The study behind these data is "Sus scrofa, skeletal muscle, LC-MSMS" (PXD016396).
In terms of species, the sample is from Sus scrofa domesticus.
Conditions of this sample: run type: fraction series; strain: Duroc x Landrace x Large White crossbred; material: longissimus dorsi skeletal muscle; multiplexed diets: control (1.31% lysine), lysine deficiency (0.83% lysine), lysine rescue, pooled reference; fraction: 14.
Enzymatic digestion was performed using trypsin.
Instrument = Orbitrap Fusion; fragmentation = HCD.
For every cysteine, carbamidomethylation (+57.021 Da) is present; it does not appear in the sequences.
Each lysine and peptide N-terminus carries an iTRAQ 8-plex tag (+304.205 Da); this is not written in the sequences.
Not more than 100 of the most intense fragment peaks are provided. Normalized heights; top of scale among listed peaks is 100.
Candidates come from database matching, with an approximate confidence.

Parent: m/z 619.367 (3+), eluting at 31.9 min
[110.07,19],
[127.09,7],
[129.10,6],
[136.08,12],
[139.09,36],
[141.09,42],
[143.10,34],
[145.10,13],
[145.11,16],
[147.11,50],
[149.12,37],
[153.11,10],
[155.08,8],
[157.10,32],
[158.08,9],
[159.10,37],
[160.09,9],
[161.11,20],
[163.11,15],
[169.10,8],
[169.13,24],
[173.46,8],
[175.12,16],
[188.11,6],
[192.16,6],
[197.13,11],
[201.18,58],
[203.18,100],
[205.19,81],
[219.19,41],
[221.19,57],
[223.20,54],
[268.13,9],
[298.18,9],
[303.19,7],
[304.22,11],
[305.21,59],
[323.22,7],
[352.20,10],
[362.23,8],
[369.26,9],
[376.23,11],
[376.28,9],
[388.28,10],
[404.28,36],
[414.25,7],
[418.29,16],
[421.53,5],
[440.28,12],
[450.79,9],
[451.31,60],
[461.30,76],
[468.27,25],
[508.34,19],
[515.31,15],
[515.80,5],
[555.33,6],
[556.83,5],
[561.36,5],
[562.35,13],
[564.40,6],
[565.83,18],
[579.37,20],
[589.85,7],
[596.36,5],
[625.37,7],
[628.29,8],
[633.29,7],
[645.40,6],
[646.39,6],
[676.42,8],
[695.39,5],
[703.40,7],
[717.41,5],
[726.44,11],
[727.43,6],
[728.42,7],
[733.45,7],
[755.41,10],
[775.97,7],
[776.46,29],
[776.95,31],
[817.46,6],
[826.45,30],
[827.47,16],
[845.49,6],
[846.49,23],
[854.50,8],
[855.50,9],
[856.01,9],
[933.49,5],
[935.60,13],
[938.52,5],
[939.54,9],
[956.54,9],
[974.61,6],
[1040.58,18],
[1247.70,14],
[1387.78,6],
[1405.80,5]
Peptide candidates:
#1 YKETFQK (0.90)
Mods: only the fixed ones | Chemical formula: C65[13C]21H138N19[15N]3O22 | Matched intensity: 14% | Precursor neutral mass: 1855.079 Da
Ions assigned:
136.08  Y immonium
414.25  y4^2
440.28  a1
450.79  b2^2
451.31  y1
468.27  b1
515.31  b3^2
556.83  b4-18^2
561.36  y2-18
562.35  y2-17
565.83  b4^2
579.37  y2
703.40  b6^2
726.44  y3
938.52  y5-18
956.54  y5
1387.78  b6-18
1405.80  b6